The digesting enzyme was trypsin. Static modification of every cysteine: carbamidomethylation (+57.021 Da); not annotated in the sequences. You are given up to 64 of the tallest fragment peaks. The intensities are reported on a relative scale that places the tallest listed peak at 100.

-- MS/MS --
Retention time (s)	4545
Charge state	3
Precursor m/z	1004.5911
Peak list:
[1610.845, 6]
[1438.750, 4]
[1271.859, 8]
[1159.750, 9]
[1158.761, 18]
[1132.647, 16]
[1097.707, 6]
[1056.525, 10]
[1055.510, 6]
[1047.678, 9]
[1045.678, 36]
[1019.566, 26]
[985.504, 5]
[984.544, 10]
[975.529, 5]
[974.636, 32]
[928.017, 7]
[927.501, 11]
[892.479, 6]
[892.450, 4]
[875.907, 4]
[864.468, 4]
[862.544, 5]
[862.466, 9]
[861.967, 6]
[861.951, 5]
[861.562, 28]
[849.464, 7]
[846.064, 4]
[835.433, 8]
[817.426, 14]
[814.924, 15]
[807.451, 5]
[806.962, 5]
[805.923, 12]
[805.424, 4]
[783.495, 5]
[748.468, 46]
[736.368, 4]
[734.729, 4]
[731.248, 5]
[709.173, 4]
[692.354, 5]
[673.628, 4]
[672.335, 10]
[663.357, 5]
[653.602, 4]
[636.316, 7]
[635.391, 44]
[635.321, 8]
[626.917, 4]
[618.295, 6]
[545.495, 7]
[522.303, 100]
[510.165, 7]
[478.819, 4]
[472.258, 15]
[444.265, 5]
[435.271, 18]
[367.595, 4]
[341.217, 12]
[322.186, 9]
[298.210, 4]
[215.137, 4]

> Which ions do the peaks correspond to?
  322.186 y2+ +FR
  435.271 y3+ +L
  522.303 y4+ +S
  635.391 y5+ +L
  748.468 y6+ +I
  861.562 y7+ +L
  974.636 y8+ +L
  1045.678 y9+ +A
  1158.761 y10+ +L
  1271.859 y11+ +L
  341.217 b3+ +LQV
  472.258 b4+ +M
  635.321 b5+ +Y
  736.368 b6+ +T
  835.433 b7+ +V
  892.450 b8+ +G
  1055.510 b9+ +Y
  478.819 y8-H2O++
  618.295 b5-NH3+
  817.426 b7-H2O+
  444.265 a4+
  864.468 a8+
  215.137 int. TL
  298.210 int. LLA

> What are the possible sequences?
LQVMYTVGYSLSLATLLLALLILSLFR
Estimated probability: 99%

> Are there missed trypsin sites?
There are none.